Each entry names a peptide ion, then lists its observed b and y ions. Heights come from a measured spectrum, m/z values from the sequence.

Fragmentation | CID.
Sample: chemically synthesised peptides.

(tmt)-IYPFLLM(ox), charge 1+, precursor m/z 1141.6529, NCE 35
<peaks>
343.25:4.0 "b1"
506.32:34.0 "b2"
603.37:2.0 "b3"
636.34:17.0 "y5"
750.44:19.0 "b4"
799.41:24.0 "y6"
863.52:60.0 "b5"
976.61:100.0 "b6"
</peaks>

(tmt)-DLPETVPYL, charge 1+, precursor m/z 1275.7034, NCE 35
<peaks>
458.28:14.0 "b2"
555.33:2.0 "b3"
684.38:19.0 "b4"
785.42:51.0 "b5"
818.43:5.0 "y7"
884.49:100.0 "b6"
931.51:4.0 "y8"
981.55:3.0 "b7"
1144.61:13.0 "b8"
</peaks>

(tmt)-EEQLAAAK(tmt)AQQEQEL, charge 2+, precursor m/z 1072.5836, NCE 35
<peaks>
359.21:3.0 "b1"
488.26:9.0 "b2"
616.31:20.0 "b3"
646.30:2.0 "y5"
650.39:13.0 "b8 2+"
672.87:1.0 "y10 2+"
685.91:8.0 "b9 2+"
729.40:23.0 "b4"
749.94:22.0 "b10 2+"
800.44:26.0 "b5"
813.96:36.0 "b11 2+"
845.40:2.0 "y7"
871.47:18.0 "b6"
878.49:58.0 "b12 2+"
942.51:71.0 "b7"
1007.04:100.0 "b14 2+"
1202.66:14.0 "y8"
1273.69:15.0 "y9"
1299.77:16.0 "b8"
1344.73:17.0 "y10"
1370.80:11.0 "b9"
1415.77:17.0 "y11"
1498.86:7.0 "b10"
1528.85:6.0 "y12"
1626.92:2.0 "b11"
1656.91:5.0 "y13"
1755.96:2.0 "b12"
1785.95:2.0 "y14"
</peaks>

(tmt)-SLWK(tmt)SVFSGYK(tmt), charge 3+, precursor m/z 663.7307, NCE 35
<peaks>
317.20:6.0 "b1"
376.28:13.1 "y1"
430.29:7.1 "b2"
487.32:21.4 "b4 2+"
530.83:48.8 "b5 2+"
539.34:7.1 "y2"
580.37:100.0 "b6 2+"
596.36:22.6 "y3"
616.37:7.1 "b3"
653.90:28.6 "b7 2+"
683.39:35.7 "y4"
687.41:13.1 "y8 2+"
697.42:31.0 "b8 2+"
725.93:15.5 "b9 2+"
780.45:25.0 "y9 2+"
807.46:11.9 "b10 2+"
830.46:63.1 "y5"
836.99:25.0 "y10 2+"
929.53:8.3 "y6"
1016.56:9.5 "y7"
</peaks>

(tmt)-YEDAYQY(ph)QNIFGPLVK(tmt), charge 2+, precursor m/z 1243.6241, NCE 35
<peaks>
376.28:34.0 "y1"
393.23:6.0 "b1"
475.34:18.0 "y2"
522.28:15.0 "b2"
588.43:4.0 "y3"
622.88:1.0 "y9 2+"
637.30:98.0 "b3"
685.48:41.0 "y4"
708.34:33.0 "b4"
742.50:95.0 "y5"
744.40:3.0 "y10 2+"
871.40:38.0 "b5"
889.57:100.0 "y6"
925.48:2.0 "y13 2+"
982.99:6.0 "y14 2+"
999.46:38.0 "b6"
1002.65:27.0 "y7"
1047.51:2.0 "y15 2+"
1116.70:25.0 "y8"
1244.76:1.0 "y9"
1370.55:20.0 "b8"
1484.59:32.0 "b9"
1487.79:17.0 "y10"
1597.68:67.0 "b10"
1615.84:4.0 "y11"
1744.75:54.0 "b11"
1778.91:15.0 "y12"
1801.77:28.0 "b12"
1849.95:48.0 "y13"
1898.82:2.0 "b13"
1964.97:7.0 "y14"
</peaks>

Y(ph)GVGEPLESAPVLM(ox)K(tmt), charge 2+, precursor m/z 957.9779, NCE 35
<peaks>
376.28:44.0 "y1"
400.13:1.0 "b3"
523.31:2.0 "y2"
560.32:11.0 "y8 2+"
586.19:5.0 "b5"
636.40:3.0 "y3"
665.39:9.0 "y10 2+"
683.24:2.0 "b6"
729.91:9.0 "y11 2+"
735.46:2.0 "y4"
758.42:5.0 "y12 2+"
796.33:4.0 "b7"
807.95:2.0 "y13 2+"
832.52:24.0 "y5"
836.46:2.0 "y14 2+"
903.55:7.0 "y6"
925.37:100.0 "b8"
990.59:10.0 "y7"
1012.40:2.0 "b9"
1083.44:8.0 "b10"
1119.63:5.0 "y8"
1279.56:2.0 "b12"
1329.76:17.0 "y10"
1392.64:1.0 "b13"
1539.68:2.0 "b14"
</peaks>

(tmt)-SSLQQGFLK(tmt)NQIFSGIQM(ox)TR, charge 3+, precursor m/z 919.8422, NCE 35
<peaks>
724.44:75.0 "b9 2+"
781.46:50.0 "b10 2+"
845.49:100.0 "b11 2+"
891.00:50.0 "y13 2+"
902.03:50.0 "b12 2+"
975.56:50.0 "b13 2+"
1019.08:25.0 "b14 2+"
1090.61:25.0 "b8"
</peaks>

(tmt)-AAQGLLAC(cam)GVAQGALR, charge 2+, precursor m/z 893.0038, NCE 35
<peaks>
301.21:34.5 "b1"
359.24:6.9 "y3"
372.24:27.6 "b2"
416.26:13.8 "y4"
500.30:48.3 "b3"
501.76:44.8 "y10 2+"
544.32:10.3 "y5"
557.32:37.9 "b4"
558.30:13.8 "y11 2+"
614.85:48.3 "y12 2+"
615.36:41.4 "y6"
643.36:13.8 "y13 2+"
670.41:75.9 "b5"
707.39:10.3 "y14 2+"
714.43:24.1 "y7"
742.90:13.8 "y15 2+"
771.45:41.4 "y8"
783.49:65.5 "b6"
854.53:68.9 "b7"
931.48:58.6 "y9"
1002.51:100.0 "y10"
1014.56:20.7 "b8"
1071.58:24.1 "b9"
1115.60:82.8 "y11"
1170.65:48.3 "b10"
1228.68:20.7 "y12"
1241.69:31.0 "b11"
1285.70:93.1 "y13"
1369.75:17.2 "b12"
1413.76:34.5 "y14"
1426.77:13.8 "b13"
1484.80:48.3 "y15"
1497.80:10.3 "b14"
1610.89:31.0 "b15"
</peaks>